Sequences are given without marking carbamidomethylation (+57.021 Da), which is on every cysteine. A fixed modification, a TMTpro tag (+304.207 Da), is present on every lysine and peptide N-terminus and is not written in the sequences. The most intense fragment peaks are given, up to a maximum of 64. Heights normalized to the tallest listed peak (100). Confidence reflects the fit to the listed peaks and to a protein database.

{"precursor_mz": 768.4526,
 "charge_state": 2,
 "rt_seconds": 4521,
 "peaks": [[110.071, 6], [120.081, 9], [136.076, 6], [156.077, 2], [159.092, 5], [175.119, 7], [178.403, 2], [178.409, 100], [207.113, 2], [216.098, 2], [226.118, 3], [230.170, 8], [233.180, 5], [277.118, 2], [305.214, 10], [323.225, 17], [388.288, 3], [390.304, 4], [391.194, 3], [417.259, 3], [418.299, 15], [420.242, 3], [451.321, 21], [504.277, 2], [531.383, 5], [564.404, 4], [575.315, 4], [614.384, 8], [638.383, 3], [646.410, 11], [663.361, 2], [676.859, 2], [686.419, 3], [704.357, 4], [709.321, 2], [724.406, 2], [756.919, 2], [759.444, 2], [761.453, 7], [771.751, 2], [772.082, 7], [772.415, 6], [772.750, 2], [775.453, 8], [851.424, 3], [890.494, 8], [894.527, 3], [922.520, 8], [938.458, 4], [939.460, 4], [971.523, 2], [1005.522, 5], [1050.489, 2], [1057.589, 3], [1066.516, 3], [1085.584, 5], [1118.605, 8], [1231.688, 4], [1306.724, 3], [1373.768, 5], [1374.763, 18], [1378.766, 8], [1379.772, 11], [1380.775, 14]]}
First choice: LLDEFYK (near certain)
Modified residues: only the fixed ones
Organism: Homo sapiens
Observed mass: 1534.891 Da
Residues whose order the peaks leave open: none
Peak identities:
ion	m/z
imm(F)	120.08
imm(Y)	136.08
cleaved tag	305.21
a1	390.30
b1	418.30
y1	451.32
b2	531.38
y2	614.38
b3	646.41
parent-H2O++	759.44
y3	761.45
b4	775.45
y4	890.49
a5	894.53
b5	922.52
y5	1005.52
a6	1057.59
b6	1085.58
y6	1118.61

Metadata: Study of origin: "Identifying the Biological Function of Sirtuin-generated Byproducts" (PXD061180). Sampled organism(s): Homo sapiens. HCT116 NP-40 lysates treated 30 min with 1 mM metabolite or water, heated 48-58 °C, soluble fraction pooled, SP3 trypsin/LysC digestion, TMTpro labelling, basic RP fractionation (12 fractions), nanoLC-MS/MS on Orbitrap Fusion Lumos, HCD MS2. Recorded for this sample: strain: HCT116; material: cell lysate; extract: soluble fraction after 48-58 °C heat gradient; multiplexed treatments: water control, O-acetyl-ADP-ribose, ADP-ribose, nicotinamide, NAD, AMP (1 mM each). The digesting enzyme was trypsin. Fragmentation was carried out by HCD, with Orbitrap Fusion Lumos as the instrument.